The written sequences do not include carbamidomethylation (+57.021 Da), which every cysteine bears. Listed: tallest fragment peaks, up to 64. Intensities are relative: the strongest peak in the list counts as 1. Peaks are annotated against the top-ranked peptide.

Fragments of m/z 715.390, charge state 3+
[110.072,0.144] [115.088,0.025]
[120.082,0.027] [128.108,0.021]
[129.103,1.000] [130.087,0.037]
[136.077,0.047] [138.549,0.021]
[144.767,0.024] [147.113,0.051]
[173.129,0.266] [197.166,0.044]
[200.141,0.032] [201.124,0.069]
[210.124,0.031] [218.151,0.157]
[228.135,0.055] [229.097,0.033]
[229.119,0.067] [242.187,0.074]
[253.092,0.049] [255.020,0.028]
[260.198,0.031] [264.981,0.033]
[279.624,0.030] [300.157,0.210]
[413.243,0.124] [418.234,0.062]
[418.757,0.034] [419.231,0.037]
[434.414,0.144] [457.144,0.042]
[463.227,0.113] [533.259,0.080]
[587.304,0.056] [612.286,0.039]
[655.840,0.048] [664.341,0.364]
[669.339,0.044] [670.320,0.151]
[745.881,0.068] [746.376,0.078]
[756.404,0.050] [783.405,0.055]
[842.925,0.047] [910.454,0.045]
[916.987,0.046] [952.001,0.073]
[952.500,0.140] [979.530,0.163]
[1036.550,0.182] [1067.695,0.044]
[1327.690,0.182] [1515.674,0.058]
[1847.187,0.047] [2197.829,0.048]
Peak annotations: 110.072 imm(H), 129.103 y1-H2O, 130.087 y1-NH3, 136.077 imm(Y), 147.113 y1, 200.141 y2-H2O, 201.124 y2-NH3, 218.151 y2, 242.187 b2, 300.157 internal ADI, 413.243 internal ADII, 418.234 y4, 533.259 y5, 587.304 y11^2, 655.840 y13-NH3^2, 664.341 y13^2, 670.320 y6, 745.881 y14^2, 783.405 y7, 952.001 y18^2, 952.500 y18^2 iso1, 979.530 y9, 1036.550 y10, 1327.690 y13
Proposed peptide: IKADIIYPGHGPVIHN(deam)AEAK - 99%
PTMs: deamidation on N16
Order not fixed by the main ion series: I1-K2, A3-I6, P8-G9, P12-V13, A17-E18

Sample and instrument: This one is from Homo sapiens. Digestion was done with trypsin. The method of fragmentation was HCD.